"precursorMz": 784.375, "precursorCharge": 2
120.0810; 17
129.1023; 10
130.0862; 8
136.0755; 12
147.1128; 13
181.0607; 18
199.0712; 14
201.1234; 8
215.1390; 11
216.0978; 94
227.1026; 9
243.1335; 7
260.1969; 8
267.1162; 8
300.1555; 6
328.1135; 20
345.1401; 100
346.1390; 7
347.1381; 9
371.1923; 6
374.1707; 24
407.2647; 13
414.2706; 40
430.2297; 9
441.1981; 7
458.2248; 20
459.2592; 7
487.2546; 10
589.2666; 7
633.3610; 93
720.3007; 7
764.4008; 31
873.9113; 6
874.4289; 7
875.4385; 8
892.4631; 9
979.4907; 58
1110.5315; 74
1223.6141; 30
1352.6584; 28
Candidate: SQEIMSQMPEFIK (firm)
Mods: none
Formula: C68H110N16O22S2
Calculated mass: 1566.7422 Da
Share of listed intensity explained: 86%
Bonds covered: 10 of 12
Source protein: Cationic outer membrane protein OmpH (ompH_1, D8DT44)
Taxon: Segatella baroniae
Observed mass: 1566.735 Da
Residues whose order the peaks leave open: S1-Q2, P9-E10
Fragment ions: {"147.1128": "y1", "260.1969": "y2", "407.2647": "y3", "633.3610": "y5", "764.4008": "y6", "892.4631": "y7", "979.4907": "y8", "1110.5315": "y9", "1223.6141": "y10", "1352.6584": "y11", "216.0978": "b2", "345.1401": "b3", "458.2248": "b4", "589.2666": "b5", "129.1023": "y1-H2O", "130.0862": "y1-NH3", "875.4385": "y7-NH3", "199.0712": "b2-NH3", "328.1135": "b3-NH3", "441.1981": "b4-NH3", "430.2297": "a4", "215.1390": "int. EI-CO", "227.1026": "int. PE", "243.1335": "int. EI", "347.1381": "int. MSQ", "371.1923": "int. QEI", "374.1707": "int. PEF", "487.2546": "int. PEFI", "120.0810": "immonium F"}

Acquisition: Species: Segatella baroniae B14. enzyme=trypsin. Acquired on Q Exactive HF with HCD.